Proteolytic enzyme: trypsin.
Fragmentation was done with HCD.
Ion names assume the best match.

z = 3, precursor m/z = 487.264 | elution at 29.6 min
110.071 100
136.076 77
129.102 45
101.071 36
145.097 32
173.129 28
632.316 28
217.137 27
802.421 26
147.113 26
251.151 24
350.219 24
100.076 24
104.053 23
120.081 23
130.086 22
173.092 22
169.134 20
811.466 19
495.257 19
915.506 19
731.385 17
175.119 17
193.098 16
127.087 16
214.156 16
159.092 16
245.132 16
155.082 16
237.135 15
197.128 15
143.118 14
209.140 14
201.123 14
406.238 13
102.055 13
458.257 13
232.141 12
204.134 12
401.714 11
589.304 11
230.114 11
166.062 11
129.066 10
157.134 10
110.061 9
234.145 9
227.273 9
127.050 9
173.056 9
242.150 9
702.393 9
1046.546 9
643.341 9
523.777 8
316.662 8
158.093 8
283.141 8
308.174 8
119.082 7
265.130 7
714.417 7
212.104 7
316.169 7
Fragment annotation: 147.113 y1 | 204.134 y2 | 495.257 y4 | 632.316 y5 | 316.662 y5(2+) | 731.385 y6 | 802.421 y7 | 401.714 y7(2+) | 915.506 y8 | 458.257 y8(2+) | 1046.546 y9 | 523.777 y9(2+) | 173.092 b2 | 129.102 y1-18 | 130.086 y1-17 | 155.082 b2-18 | 283.141 b3-18 | 145.097 a2 | 209.140 internal-VH-28 | 212.104 internal-TQ-18 | 214.156 internal-QL-28 | 217.137 internal-LM-28 | 230.114 internal-TQ | 237.135 internal-VH | 242.150 internal-QL | 245.132 internal-LM | 308.174 internal-AVH | 316.169 internal-MLA | 101.071 imm Q | 104.053 imm M | 110.071 imm H | 136.076 imm Y
Top candidate: ATQLMLAVHYQGK
Certainty: firm
Next best: none found
Modifications: none
Formula: C65H106N18O18S
Calculated mass: 1458.7653 Da
Share of listed intensity explained: 61%
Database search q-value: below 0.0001